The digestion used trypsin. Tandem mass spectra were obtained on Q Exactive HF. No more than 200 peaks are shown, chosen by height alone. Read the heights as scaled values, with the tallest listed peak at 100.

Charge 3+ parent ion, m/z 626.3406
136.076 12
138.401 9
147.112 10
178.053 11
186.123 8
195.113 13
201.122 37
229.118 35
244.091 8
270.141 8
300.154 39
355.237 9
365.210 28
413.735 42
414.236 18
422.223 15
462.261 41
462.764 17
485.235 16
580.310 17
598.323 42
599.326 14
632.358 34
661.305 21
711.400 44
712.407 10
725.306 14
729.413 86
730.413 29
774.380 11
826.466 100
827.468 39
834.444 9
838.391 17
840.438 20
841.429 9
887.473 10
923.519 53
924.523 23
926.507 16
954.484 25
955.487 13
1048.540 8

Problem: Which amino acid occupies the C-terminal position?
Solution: Lysine (K)

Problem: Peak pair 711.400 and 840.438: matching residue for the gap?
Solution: Here the gap is 129.038, a match for glutamate (E) with its residue mass of 129.043.

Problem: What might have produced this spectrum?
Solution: LPTASQIENPPPPLSSTK 98%

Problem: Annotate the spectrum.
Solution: y1 147.112; y4 422.223; y6 632.358; y7 729.413; y7++ 365.210; y8 826.466; y8++ 413.735; y9 923.519; y9++ 462.261; b6 598.323; b7 711.400; b8 840.438; b9 954.484; b6-H2O 580.310; internal PP 195.113; internal LS 201.122; internal EN 244.091; internal PTA 270.141; internal QIEN 485.235; y8++ M+1 414.236; y9++ M+1 462.764; b6 M+1 599.326; b7 M+1 712.407; y7 M+1 730.413; y8 M+1 827.468; y9 M+1 924.523; b9 M+1 955.487

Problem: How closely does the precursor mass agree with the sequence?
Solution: The theoretical m/z is 626.3387, which gives an error of +3.1 ppm.

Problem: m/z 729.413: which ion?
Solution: The peak at m/z 729.413 is the ion y7, which here means the last 7 residues (PPLSSTK), charge 1+.

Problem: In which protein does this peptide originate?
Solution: Sphingolipid long chain base-responsive protein PIL1 (ASPBRDRAFT_673367, A0A1L9UMG1), residues 12 to 29.